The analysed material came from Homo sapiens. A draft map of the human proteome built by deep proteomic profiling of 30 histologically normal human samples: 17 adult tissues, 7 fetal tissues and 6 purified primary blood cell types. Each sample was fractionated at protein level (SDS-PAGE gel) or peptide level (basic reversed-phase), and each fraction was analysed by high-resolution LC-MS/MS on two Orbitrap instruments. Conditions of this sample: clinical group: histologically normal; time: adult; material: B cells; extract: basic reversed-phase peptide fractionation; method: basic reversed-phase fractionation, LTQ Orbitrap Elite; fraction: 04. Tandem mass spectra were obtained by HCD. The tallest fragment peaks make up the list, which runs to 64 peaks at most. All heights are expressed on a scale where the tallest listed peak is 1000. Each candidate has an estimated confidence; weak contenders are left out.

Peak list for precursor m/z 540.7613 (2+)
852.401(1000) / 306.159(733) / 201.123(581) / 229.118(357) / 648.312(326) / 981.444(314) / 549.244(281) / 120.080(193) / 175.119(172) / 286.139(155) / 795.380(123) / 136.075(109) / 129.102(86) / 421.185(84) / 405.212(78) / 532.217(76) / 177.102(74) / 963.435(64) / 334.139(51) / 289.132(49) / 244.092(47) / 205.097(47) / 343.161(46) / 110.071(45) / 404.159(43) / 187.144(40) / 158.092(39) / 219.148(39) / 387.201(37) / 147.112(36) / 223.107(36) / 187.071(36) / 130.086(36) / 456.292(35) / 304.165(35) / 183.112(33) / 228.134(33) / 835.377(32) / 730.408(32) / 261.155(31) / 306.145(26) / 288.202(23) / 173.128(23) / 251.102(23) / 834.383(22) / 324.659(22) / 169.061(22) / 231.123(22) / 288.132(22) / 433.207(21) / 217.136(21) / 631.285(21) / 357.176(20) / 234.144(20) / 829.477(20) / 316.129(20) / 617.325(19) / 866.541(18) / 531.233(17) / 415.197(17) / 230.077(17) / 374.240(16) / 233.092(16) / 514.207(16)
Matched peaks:
175.119,y1
306.159,y2
421.185,y3
549.244,y4
648.312,y5
324.659,y5(2+)
795.380,y6
852.401,y7
981.444,y8
229.118,b2
286.139,b3
433.207,b4
158.092,y1-NH3
289.132,y2-NH3
404.159,y3-NH3
531.233,y4-H2O
532.217,y4-NH3
631.285,y5-NH3
834.383,y7-H2O
835.377,y7-NH3
963.435,y8-H2O
415.197,b4-H2O
201.123,a2
405.212,a4
169.061,internal-EG-H2O
177.102,internal-GF-CO
187.071,internal-EG
205.097,internal-GF
228.134,internal-VQ
244.092,internal-QD
304.165,internal-GFV
316.129,internal-EGF-H2O
334.139,internal-EGF
343.161,internal-VQD
120.080,Imm-F
Top candidate: VEGFVQDMR
Confidence: 0.99
PTMs: none; Chemical formula: C46H73N13O15S; Precursor mass error: +1.0 ppm; Cleavages seen: 8 of 8; Neutral mass: 1079.508 Da